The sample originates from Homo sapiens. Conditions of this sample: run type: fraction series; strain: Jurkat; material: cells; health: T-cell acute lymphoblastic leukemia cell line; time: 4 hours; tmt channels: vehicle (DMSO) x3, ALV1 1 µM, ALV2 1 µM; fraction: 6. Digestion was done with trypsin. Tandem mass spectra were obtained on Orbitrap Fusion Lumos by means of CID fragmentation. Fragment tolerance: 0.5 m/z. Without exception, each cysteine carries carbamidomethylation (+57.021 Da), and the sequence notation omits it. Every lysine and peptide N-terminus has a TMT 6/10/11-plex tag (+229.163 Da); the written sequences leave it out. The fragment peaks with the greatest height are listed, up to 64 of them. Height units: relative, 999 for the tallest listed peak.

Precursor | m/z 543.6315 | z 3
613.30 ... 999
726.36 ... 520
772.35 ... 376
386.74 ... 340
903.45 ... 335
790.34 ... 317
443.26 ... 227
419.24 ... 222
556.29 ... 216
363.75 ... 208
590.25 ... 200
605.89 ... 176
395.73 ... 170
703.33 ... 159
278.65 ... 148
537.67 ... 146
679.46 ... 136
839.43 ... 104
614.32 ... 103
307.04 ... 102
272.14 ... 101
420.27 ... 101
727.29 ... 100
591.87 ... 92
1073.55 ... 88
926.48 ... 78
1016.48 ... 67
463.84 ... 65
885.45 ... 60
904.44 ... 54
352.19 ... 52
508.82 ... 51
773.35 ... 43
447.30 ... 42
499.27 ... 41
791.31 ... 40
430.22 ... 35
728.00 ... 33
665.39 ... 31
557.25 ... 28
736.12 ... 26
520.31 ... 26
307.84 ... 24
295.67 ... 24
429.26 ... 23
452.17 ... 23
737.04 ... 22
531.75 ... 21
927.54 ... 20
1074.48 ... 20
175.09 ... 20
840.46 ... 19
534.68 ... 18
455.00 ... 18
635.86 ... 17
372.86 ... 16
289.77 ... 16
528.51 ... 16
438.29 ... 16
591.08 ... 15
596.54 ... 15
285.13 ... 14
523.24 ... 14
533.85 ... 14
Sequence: EACLSILGHFPR
Reliability: firm, 99%
Other candidates: none found
Mods: only the fixed ones
Precursor error: +1.2 ppm
Share of listed intensity explained: 83%
Cleavages seen: 10 of 11
Protein match: Ribonucleases P/MRP protein subunit POP1 (POP1, Q99575)
Location: 843-854
Species: Homo sapiens
Neutral mass: 1627.873 Da
Peak annotations:
- y1, 175.09
- y2, 272.14
- y3, 419.24
- y4, 556.29
- y4^2, 278.65
- y5, 613.30
- y5^2, 307.04
- y6, 726.36
- y6^2, 363.75
- y7, 839.43
- y8, 926.48
- y8^2, 463.84
- y9^2, 520.31
- b2, 430.22
- b3, 590.25
- b4, 703.33
- b5, 790.34
- b5^2, 395.73
- b6, 903.45
- b6^2, 452.17
- b7, 1016.48
- b7^2, 508.82
- b8, 1073.55
- b9^2, 605.89
- b10^2, 679.46
- b11^2, 728.00
- b5-18, 772.35
- b6-18, 885.45
- b6-18^2, 443.26
- y4 M+1, 557.25
- b3 M+1, 591.08
- y5 M+1, 614.32
- y6 M+1, 727.29
- b5-18 M+1, 773.35
- b5 M+1, 791.31
- y7 M+1, 840.46
- b6 M+1, 904.44
- y8 M+1, 927.54
- b8 M+1, 1074.48